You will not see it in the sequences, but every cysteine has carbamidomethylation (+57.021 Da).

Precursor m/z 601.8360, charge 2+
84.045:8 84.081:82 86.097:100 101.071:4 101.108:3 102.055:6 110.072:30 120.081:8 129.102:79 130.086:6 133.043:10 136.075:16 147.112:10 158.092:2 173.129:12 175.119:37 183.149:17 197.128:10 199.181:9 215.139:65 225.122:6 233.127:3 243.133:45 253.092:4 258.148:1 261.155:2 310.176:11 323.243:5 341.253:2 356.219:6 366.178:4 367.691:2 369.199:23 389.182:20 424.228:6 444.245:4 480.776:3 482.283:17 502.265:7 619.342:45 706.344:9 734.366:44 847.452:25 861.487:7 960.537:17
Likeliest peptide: ELLIDHIGHR 0.99
PTMs: none; Chemical formula: C53H87N17O15; Monoisotopic mass: 1201.6568 Da; Mass error: +0.6 ppm; Share of listed intensity explained: 61%; Cleavages seen: 7 of 9; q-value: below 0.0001; Precursor neutral mass: 1201.657 Da
Ions assigned: y(1) 175.12, y(3) 369.20, y(4) 482.28, y(5) 619.34, y(5)^2+ 310.18, y(6) 734.37, y(6)^2+ 367.69, y(7) 847.45, y(7)^2+ 424.23, y(8) 960.54, y(8)^2+ 480.78, b(2) 243.13, b(3) 356.22, y(1)-NH3 158.09, b(2)-H2O 225.12, a(1) 102.06, a(2) 215.14, int(DH) 253.09, int(IDH) 366.18, imm. E-H2O 84.05, imm. L/I 86.10, imm. H 110.07

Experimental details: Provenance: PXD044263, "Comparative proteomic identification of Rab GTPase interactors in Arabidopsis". The sample under study is from Arabidopsis thaliana. Conditions of this sample: strain: Col-0; material: roots; treatment: naphthyl acetic acid; dose: 5 µM; time: 3 days after treatment (17 days growth); medium: 0.3x Murashige and Skoog, 1% sucrose, liquid; extract: anti-GFP co-immunoprecipitation of crosslinked microsomes. Enzyme: trypsin. Data were collected on Q Exactive.